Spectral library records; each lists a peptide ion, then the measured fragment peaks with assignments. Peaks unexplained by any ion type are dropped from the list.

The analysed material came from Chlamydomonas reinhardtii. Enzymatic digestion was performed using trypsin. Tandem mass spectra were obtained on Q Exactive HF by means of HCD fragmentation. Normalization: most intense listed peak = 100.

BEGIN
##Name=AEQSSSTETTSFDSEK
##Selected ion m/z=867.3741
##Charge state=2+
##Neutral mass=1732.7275
Peak | Peak m/z | Height | annotation
1 | 147.112 | 21 | y1
2 | 188.102 | 17 | int QS-CO
3 | 198.087 | 63 | int QS-H2O
4 | 216.097 | 31 | int QS
5 | 240.096 | 15 | int EQ-H2O
6 | 258.111 | 12 | int EQ
7 | 276.157 | 12 | y2
8 | 363.186 | 50 | y3
9 | 478.213 | 44 | y4
10 | 625.282 | 49 | y5
11 | 712.315 | 72 | y6
12 | 758.317 | 16 | y14-H2O++
13 | 758.821 | 20 | y14-NH3++
14 | 813.361 | 62 | y7
15 | 896.410 | 11 | y8-H2O
16 | 914.409 | 100 | y8
17 | 1025.425 | 22 | y9-H2O
18 | 1043.448 | 56 | y9
19 | 1144.495 | 50 | y10
20 | 1231.539 | 68 | y11
21 | 1300.547 | 13 | y12-H2O
22 | 1318.551 | 58 | y12
23 | 1405.600 | 52 | y13
24 | 1516.630 | 9 | y14-NH3
END
Assignment confidence: secure, 99%

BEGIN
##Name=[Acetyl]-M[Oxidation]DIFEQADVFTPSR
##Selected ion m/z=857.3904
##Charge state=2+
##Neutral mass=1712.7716
Peak | Peak m/z | Height | annotation
1 | 162.058 | 4 | a1
2 | 175.118 | 20 | y1
3 | 190.053 | 72 | b1
4 | 200.103 | 4 | int QA
5 | 201.123 | 27 | int DI-CO
6 | 229.118 | 9 | int DI
7 | 241.081 | 5 | b2-CH4SO
8 | 249.123 | 4 | int FT
9 | 277.117 | 10 | int FE
10 | 305.079 | 100 | b2
11 | 342.175 | 10 | y3-NH3
12 | 359.202 | 74 | y3
13 | 376.188 | 4 | int DIF
14 | 390.167 | 55 | a3
15 | 405.174 | 8 | int FEQ
16 | 418.163 | 74 | b3
17 | 460.250 | 47 | y4
18 | 565.229 | 21 | b4
19 | 607.318 | 39 | y5
20 | 694.272 | 7 | b5
21 | 706.386 | 38 | y6
22 | 821.414 | 30 | y7
23 | 892.450 | 39 | y8
24 | 1002.499 | 6 | y9-H2O
25 | 1003.487 | 11 | y9-NH3
26 | 1020.510 | 43 | y9
27 | 1131.537 | 9 | y10-H2O
28 | 1149.554 | 53 | y10
29 | 1296.619 | 100 | y11
30 | 1524.724 | 9 | y13
END
Assignment confidence: secure, 99%